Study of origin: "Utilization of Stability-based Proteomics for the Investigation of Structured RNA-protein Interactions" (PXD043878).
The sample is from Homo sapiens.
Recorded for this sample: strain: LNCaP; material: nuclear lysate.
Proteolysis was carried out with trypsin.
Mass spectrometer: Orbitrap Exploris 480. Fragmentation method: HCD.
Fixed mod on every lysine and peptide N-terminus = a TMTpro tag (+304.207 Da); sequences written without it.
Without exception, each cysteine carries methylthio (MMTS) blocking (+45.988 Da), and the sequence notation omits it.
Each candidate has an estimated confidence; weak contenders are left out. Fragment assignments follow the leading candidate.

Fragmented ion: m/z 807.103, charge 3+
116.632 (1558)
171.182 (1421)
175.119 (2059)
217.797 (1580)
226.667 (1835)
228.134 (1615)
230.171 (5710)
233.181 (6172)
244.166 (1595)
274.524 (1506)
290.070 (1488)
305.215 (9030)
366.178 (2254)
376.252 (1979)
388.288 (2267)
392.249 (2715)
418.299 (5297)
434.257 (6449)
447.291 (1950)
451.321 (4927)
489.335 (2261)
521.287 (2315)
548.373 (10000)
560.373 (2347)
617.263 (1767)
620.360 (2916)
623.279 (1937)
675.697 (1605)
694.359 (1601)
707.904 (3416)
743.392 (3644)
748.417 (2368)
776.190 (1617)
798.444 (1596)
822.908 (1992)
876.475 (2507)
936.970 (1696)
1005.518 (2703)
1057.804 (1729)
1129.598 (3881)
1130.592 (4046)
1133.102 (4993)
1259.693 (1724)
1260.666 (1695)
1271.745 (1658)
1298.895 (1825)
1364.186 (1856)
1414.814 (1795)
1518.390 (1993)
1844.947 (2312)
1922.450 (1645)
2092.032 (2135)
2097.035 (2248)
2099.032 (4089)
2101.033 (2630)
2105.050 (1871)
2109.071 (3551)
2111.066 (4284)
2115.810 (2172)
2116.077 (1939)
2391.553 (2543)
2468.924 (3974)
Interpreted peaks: [(451.321, "y(1)"), (548.373, "y(2)"), (707.904, "y(9) 2+"), (434.257, "b(1)"), (521.287, "b(2)"), (620.360, "b(3)"), (748.417, "b(4)"), (876.475, "b(5)"), (1005.518, "b(6)"), (694.359, "b(9) 2+"), (822.908, "b(11) 2+"), (305.215, "cleaved tag")]
Peptide call: ESVQQEPEREQVQPK
Confidence: secure
Elemental formula: C91[13C]14H173N25[15N]4O35 | Monoisotopic mass: 2418.3000 Da | Intensity explained: 29% | Cleavages seen: 10 of 14 | Source protein: Ubiquitin-conjugating enzyme E2 E2 (UBE2E2, Q96LR5) | Protein positions: 25-39 | Observed mass: 2418.287 Da